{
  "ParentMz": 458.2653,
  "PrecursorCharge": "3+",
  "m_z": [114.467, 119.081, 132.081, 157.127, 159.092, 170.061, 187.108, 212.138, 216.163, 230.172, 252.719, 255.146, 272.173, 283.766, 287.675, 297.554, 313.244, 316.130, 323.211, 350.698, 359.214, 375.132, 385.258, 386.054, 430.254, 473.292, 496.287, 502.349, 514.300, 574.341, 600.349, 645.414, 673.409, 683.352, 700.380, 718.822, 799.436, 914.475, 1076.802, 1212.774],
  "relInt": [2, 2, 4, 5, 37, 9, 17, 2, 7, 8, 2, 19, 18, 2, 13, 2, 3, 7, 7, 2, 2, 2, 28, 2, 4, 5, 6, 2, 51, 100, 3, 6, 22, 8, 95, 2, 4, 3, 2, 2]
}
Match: TK(tmt)DVWEIPR
ID confidence: confident, 99%
Other contenders: none found
Elemental formula: C60[13C]4H102N15[15N]O17
Error: +2.0 ppm
Intensity explained: 84%
Protein match: Tyrosine-protein kinase Fyn (Fyn, P39688)
Position in protein: 260-268
Protein's organism: Mus musculus
Stretches of unproven order: T1-K2, P8-R9
Peak identities: immonium W 159.092; intact tag 230.172; y2-NH3 255.146; y2 272.173; b3++ 287.675; internal-WE 316.130; y5++ 350.698; y3 385.258; b5++ 430.254; internal-K(tmt)D 473.292; y4-H2O 496.287; y4 514.300; b3 574.341; a4 645.414; b4 673.409; y5-NH3 683.352; y5 700.380; y7 914.475

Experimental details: The sample was taken from Mus musculus. Sample conditions: material: brain myelin; mixed conditions: wild type and FA2H knockout at 6, 13 and 17 months. Enzymatic digestion was performed using trypsin. Recorded on LTQ Orbitrap Velos. Charge deconvolution was applied to those fragments whose charge was readable.